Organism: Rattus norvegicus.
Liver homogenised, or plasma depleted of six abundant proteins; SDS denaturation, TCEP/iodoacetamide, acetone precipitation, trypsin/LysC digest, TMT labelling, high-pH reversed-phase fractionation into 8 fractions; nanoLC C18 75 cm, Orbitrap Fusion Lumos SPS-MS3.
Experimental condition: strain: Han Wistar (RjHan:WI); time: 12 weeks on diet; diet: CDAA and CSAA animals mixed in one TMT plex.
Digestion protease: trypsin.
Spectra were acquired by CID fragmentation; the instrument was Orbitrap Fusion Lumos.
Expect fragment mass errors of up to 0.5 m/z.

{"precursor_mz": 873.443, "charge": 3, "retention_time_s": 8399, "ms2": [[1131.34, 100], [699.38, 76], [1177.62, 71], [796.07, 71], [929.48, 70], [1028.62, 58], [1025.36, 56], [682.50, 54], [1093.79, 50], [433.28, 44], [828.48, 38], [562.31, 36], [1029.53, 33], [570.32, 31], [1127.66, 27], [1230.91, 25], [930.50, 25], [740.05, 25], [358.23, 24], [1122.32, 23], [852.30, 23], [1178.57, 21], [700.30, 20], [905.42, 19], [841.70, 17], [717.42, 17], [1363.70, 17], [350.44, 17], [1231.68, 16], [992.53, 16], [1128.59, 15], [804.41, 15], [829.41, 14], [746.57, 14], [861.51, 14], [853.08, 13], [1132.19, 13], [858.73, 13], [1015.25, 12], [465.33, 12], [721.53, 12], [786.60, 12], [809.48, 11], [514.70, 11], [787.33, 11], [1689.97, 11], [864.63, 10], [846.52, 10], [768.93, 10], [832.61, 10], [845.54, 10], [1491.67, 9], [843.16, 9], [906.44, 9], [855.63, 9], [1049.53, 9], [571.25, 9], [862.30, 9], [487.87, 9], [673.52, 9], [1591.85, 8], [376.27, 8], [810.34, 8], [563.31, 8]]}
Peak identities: 358.23 b1 | 376.27 y1 | 433.28 y2 | 465.33 y6^2 | 514.70 y7^2 | 562.31 y3 | 563.31 y3 13C | 570.32 b3 | 571.25 b3 13C | 673.52 b10-H2O^2 | 682.50 b10^2 | 699.38 y4 | 700.30 y4 13C | 717.42 b4 | 721.53 y10^2 | 746.57 b11^2 | 796.07 b12^2 | 804.41 b5 | 828.48 y5 | 829.41 y5 13C | 845.54 b13^2 | 905.42 b6 | 906.44 b6 13C | 929.48 y6 | 930.50 y6 13C | 992.53 b7 | 1025.36 y16^2 | 1028.62 y7 | 1029.53 y7 13C | 1049.53 b8 | 1093.79 b17^2 | 1122.32 b18^2 or y18-H2O^2 | 1127.66 y8 | 1128.59 y8 13C | 1131.34 y18^2 | 1177.62 b9 | 1178.57 b9 13C | 1363.70 b10 | 1491.67 b11 | 1689.97 b13
Leading candidate: (tmt)-QPDFSTSGQWQVVTEHEGK(tmt)
Estimated probability: 0.99
Other contenders: none
Modified residues: a TMT 6/10/11-plex tag on the N-terminus and a TMT 6/10/11-plex tag on K19 | Elemental formula: C110[13C]8H178N28[15N]2O37 | Monoisotopic mass: 2617.3178 Da | Explained intensity: 79% | Backbone bonds with an ion: 17 of 18 | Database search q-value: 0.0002 | Measured neutral mass: 2617.307 Da | Order not fixed by the main ion series: P2-D3